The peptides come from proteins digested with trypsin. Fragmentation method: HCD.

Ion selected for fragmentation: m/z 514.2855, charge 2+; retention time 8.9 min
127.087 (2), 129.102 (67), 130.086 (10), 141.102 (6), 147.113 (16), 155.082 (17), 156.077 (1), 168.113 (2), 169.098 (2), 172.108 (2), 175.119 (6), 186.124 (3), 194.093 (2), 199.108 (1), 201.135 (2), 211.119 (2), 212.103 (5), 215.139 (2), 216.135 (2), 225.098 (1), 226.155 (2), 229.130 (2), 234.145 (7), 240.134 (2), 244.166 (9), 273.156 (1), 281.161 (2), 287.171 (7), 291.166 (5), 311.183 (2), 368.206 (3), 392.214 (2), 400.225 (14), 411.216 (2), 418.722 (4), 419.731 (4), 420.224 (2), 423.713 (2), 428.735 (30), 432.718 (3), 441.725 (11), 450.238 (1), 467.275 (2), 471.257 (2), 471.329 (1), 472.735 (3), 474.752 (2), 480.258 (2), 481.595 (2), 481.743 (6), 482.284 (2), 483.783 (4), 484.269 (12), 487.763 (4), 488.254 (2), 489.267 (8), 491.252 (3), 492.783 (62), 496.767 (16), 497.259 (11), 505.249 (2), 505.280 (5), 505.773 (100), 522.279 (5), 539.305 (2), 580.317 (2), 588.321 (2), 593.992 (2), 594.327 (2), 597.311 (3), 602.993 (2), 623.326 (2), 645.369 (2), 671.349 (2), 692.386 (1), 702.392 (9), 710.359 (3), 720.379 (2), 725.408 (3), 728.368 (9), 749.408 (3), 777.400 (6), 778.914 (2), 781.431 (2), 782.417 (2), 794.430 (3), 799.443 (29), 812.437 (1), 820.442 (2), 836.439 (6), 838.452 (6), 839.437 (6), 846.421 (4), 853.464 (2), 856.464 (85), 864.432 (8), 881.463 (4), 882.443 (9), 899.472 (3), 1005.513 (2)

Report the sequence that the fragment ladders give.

The precursor is at m/z 514.2855, its charge is 2+, and its neutral mass is 1026.556 Da.

y series read C-terminus first; origin at water plus a proton (19.018):
y1 147.113: +128.095 = K
y2 234.145: +87.032 = S
y3 291.166: +57.021 = G
y4 392.214: +101.048 = T
y5 489.267: +97.053 = P
y6 645.369: +156.102 = R
y7 702.392: +57.023 = G
y8 799.443: +97.051 = P
y9 856.464: +57.021 = G
The gap from the last y ion to the whole peptide (MH+) is 171.10, which corresponds to K with the terminal +43.01

b ladder, starting at 1.007 for a proton, read from the N-terminus:
b1 172.108: +171.101 = K with the terminal +43.01
b2 229.130: +57.022 = G
b(n) 539.305: +310.175 = an unresolved gap
b(n) 794.430: +255.125 = an unresolved gap
b(n) 881.463: +87.033 = S
Final b -> MH+ less water: 128.09 = K

The spectrum matches [+43.0058]-KGPGRPTGSK, whose calculated mass is 1026.557 Da.

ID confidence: 99%
Identified fragments:
- internal-GP-CO, 127.087
- y1-H2O, 129.102
- y1-NH3, 130.086
- y1, 147.113
- internal-GP, 155.082
- b1, 172.108
- internal-PT, 199.108
- a2, 201.135
- b2-H2O, 211.119
- b2-NH3, 212.103
- y2-H2O, 216.135
- b2, 229.130
- y2, 234.145
- y3-H2O, 273.156
- y3, 291.166
- internal-PGR, 311.183
- internal-GPGR, 368.206
- y4, 392.214
- y8++, 400.225
- y9-H2O++, 419.731
- y9-NH3++, 420.224
- y9++, 428.735
- b9-NH3++, 432.718
- y5-H2O, 471.257
- y5, 489.267
- precursor-H2O++, 505.280
- precursor-NH3++, 505.773
- b5-NH3, 522.279
- b5, 539.305
- y6, 645.369
- y7, 702.392
- b7-NH3, 720.379
- b8-NH3, 777.400
- y8-H2O, 781.431
- y8-NH3, 782.417
- b8, 794.430
- y8, 799.443
- y9-H2O, 838.452
- y9-NH3, 839.437
- a9, 853.464
- y9, 856.464
- b9-NH3, 864.432
- b9, 881.463